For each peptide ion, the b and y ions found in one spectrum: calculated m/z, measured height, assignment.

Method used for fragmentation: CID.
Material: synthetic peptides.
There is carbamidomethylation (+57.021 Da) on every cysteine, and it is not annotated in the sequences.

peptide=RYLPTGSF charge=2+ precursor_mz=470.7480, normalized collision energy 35
166.086 = 45 "y(1)", 253.118 = 14 "y(2)", 310.140 = 15 "y(3)", 320.172 = 5 "b(2)", 344.692 = 2 "b(6)^2", 388.208 = 29 "b(7)^2"
411.187 = 3 "y(4)", 433.256 = 98 "b(3)", 508.240 = 93 "y(5)", 530.309 = 2 "b(4)", 621.324 = 5 "y(6)", 631.356 = 30 "b(5)"
688.378 = 24 "b(6)", 775.410 = 100 "b(7)"

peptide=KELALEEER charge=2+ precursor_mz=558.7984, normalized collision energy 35
175.119 = 10 "y(1)", 221.637 = 10 "b(4)^2", 258.145 = 26 "b(2)", 281.627 = 45 "y(4)^2", 304.162 = 52 "y(2)", 371.229 = 84 "b(3)"
430.230 = 10 "y(7)^2", 433.204 = 26 "y(3)", 442.266 = 19 "b(4)", 494.751 = 6 "y(8)^2", 675.331 = 45 "y(5)", 684.393 = 13 "b(6)"
746.368 = 61 "y(6)", 813.435 = 35 "b(7)", 859.452 = 94 "y(7)", 942.478 = 6 "b(8)", 988.495 = 100 "y(8)"

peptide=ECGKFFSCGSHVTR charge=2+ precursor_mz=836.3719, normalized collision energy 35
276.167 = 11 "y(2)", 375.235 = 6 "y(3)", 512.294 = 17 "y(4)", 599.326 = 11 "y(5)", 622.265 = 11 "b(5)", 656.347 = 33 "y(6)"
663.325 = 6 "y(11)^2", 691.835 = 44 "y(12)^2", 769.334 = 11 "b(6)", 771.851 = 72 "y(13)^2", 816.378 = 39 "y(7)", 903.410 = 89 "y(8)"
1050.479 = 100 "y(9)", 1197.547 = 100 "y(10)", 1382.663 = 6 "y(12)", 1396.577 = 6 "b(12)", 1497.625 = 6 "b(13)"